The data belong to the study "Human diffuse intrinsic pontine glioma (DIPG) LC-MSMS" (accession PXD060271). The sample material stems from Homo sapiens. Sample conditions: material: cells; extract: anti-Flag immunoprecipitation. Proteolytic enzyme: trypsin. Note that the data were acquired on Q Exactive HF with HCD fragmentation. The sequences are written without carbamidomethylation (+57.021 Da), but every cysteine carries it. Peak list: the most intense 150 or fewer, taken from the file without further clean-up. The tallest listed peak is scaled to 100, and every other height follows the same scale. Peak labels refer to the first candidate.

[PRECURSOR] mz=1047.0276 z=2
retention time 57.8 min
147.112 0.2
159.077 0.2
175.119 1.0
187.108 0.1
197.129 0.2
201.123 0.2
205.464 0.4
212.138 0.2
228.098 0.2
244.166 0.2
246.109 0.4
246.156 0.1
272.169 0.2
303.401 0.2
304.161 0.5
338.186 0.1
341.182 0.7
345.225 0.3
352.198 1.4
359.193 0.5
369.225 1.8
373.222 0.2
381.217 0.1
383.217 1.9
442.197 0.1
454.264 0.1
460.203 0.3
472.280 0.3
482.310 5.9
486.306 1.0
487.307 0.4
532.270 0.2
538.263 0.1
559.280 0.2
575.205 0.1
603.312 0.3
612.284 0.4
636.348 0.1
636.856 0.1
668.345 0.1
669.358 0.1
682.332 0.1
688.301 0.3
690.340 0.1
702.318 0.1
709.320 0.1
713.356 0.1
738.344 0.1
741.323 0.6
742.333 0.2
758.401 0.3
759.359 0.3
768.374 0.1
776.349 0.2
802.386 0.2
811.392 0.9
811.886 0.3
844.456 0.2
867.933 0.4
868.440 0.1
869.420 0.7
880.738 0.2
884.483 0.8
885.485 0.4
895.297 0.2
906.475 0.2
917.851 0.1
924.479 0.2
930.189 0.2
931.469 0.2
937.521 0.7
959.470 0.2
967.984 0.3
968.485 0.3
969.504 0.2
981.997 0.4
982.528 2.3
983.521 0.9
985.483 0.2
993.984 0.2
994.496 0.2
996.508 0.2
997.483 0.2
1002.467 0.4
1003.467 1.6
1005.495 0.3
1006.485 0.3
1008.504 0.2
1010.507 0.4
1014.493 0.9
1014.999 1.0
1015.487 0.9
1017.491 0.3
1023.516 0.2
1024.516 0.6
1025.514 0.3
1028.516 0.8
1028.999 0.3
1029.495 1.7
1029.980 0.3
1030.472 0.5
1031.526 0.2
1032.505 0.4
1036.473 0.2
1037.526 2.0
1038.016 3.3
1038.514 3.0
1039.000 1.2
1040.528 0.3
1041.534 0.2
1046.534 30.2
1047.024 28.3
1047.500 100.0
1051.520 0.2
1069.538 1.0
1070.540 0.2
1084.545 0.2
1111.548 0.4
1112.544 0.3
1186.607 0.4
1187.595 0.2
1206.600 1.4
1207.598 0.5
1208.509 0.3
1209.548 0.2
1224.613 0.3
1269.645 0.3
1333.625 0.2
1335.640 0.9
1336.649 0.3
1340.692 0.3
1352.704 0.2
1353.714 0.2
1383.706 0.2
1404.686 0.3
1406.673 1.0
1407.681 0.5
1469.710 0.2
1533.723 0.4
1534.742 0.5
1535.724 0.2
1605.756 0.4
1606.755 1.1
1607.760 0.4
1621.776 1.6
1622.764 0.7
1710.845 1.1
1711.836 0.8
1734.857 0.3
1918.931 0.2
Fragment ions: 159.077 b2, 175.119 y1, 228.098 b3-H2O, 246.109 b3, 246.156 y2, 338.186 int(HSL), 341.182 b4-H2O, 359.193 b4, 383.217 y3, 454.264 b5-H2O, 472.280 b5, 612.284 y5, 668.345 b13-NH3^2, 669.358 b7-H2O, 741.323 y6, 742.333 y6 13C, 758.401 b8, 759.359 y13-NH3^2, 802.386 y14-H2O^2, 811.392 y14^2, 811.886 y14^2 13C, 867.933 y15^2, 868.440 y15^2 13C, 869.420 y7, 924.479 y16^2, 959.470 y17-NH3^2, 967.984 y17^2, 968.485 y17^2 13C, 982.528 y8, 996.508 a10, 1006.485 b10-H2O, 1024.516 b10, 1025.514 b10 13C, 1038.016 precursor-H2O^2, 1038.514 precursor-H2O^2 13C, 1047.024 precursor^2, 1051.520 y9-H2O, 1069.538 y9, 1070.540 y9 13C, 1111.548 b11, 1112.544 b11 13C, 1206.600 y10, 1207.598 y10 13C, 1224.613 b12, 1335.640 y11, 1336.649 y11 13C, 1352.704 b13, 1353.714 b13 13C, 1406.673 y12, 1407.681 y12 13C, 1534.742 y13, 1621.776 y14, 1710.845 b16, 1711.836 b16 13C, 1734.857 y15, 1918.931 b18
Possible sequences:
#1 SASLISQAEHSLKENDHAR [99%]
Formula: C86H141N29O32; Theoretical neutral mass: 2092.0297 Da; Precursor error: +5.2 ppm; Intensity explained: 26%; Backbone bonds with an ion: 16 of 18; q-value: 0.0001; From protein: E3 ubiquitin-protein ligase Midline-1 (MID1, O15344); Organism: Homo sapiens; Precursor neutral mass: 2092.041 Da